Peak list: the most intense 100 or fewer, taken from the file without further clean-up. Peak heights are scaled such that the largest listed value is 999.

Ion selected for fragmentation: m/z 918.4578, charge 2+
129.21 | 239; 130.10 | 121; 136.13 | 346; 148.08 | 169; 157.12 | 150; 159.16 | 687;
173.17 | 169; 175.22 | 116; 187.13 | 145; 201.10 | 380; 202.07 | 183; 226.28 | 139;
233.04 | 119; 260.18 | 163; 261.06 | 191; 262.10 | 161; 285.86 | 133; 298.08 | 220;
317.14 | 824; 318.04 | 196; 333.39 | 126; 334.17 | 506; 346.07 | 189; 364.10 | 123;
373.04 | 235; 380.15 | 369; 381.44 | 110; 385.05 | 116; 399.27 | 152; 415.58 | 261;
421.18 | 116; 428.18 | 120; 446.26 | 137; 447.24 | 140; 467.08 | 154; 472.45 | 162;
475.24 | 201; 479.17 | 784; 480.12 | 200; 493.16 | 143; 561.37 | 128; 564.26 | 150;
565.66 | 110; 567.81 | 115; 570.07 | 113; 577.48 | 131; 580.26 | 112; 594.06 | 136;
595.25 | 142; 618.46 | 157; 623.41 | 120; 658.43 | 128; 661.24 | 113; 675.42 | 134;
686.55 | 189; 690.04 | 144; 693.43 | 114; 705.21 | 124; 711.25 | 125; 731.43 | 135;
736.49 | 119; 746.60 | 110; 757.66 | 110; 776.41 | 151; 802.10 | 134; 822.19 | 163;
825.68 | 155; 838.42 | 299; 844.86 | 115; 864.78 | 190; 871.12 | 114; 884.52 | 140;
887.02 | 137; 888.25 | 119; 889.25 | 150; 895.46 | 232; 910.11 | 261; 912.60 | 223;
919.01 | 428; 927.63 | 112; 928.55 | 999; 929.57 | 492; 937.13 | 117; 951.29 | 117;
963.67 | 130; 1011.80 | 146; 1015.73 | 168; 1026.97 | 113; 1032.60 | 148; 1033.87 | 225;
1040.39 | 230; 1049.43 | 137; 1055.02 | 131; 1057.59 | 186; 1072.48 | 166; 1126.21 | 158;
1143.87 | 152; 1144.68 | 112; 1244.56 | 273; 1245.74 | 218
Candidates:
* VTYDITSKPPGTIEWE (0.99)
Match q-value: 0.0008
From protein: GMP synthase [glutamine-hydrolyzing] (guaA, A0A1S1P2W7)
Neutral mass: 1834.901 Da
Identified fragments:
imm. Y: 136.13
y(1): 148.08
imm. W: 159.16
a(2): 173.17
b(2): 201.10
y(2)-NH3: 317.14
y(2): 334.17
b(3)-H2O: 346.07
b(3): 364.10
b(4): 479.17
b(4) isotope: 480.12
a(5): 564.26
b(6): 693.43
y(8): 928.55
y(8) isotope: 929.57
y(11): 1244.56
y(11) isotope: 1245.74

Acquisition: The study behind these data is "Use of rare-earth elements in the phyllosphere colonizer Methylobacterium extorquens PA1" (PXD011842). Source species: Methylorubrum extorquens PA1. Sample conditions: strain: PA1; material: bacterial cells. The proteins underwent trypsin digestion. Acquisition details: instrument Orbitrap Fusion, fragmentation HCD. Low-resolution MS/MS; allow 0.5 m/z on fragment masses.